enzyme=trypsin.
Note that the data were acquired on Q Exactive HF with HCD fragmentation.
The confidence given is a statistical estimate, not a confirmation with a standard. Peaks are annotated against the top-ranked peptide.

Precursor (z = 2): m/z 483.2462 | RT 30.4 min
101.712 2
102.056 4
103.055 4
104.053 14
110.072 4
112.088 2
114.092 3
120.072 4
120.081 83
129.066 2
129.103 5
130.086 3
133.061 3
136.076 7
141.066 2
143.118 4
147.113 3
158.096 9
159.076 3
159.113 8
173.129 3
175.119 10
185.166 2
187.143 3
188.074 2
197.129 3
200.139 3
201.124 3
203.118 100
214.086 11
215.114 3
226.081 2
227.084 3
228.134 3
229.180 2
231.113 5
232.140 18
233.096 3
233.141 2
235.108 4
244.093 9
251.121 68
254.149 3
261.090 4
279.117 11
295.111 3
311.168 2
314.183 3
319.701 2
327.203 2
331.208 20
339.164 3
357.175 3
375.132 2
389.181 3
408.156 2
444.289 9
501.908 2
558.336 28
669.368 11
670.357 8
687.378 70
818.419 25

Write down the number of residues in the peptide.
Length: 8 residues.

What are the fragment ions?
immonium E at 102.056 | immonium M at 104.053 | immonium R-NH3 at 112.088 | immonium F at 120.081 | y1 at 175.119 | int NI-CO at 200.139 | y2-NH3 at 215.114 | int EN-H2O at 226.081 | int NI at 228.134 | y2 at 232.140 | int ME-CO at 233.096 | y2 13C at 233.141 | int EN at 244.093 | a2 at 251.121 | int ME at 261.090 | b2 at 279.117 | y3-NH3 at 314.183 | int NIV at 327.203 | y3 at 331.208 | int ENI-H2O at 339.164 | int ENI at 357.175 | int MEN at 375.132 | b3 at 408.156 | y4 at 444.289 | y5 at 558.336 | y6-H2O at 669.368 | y6-NH3 at 670.357 | y6 at 687.378 | y7 at 818.419

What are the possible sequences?
FMENIVGR - 0.99

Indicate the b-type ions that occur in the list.
b2 and b3.

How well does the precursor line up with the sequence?
A theoretical m/z of 483.2473 puts the error at -2.3 ppm.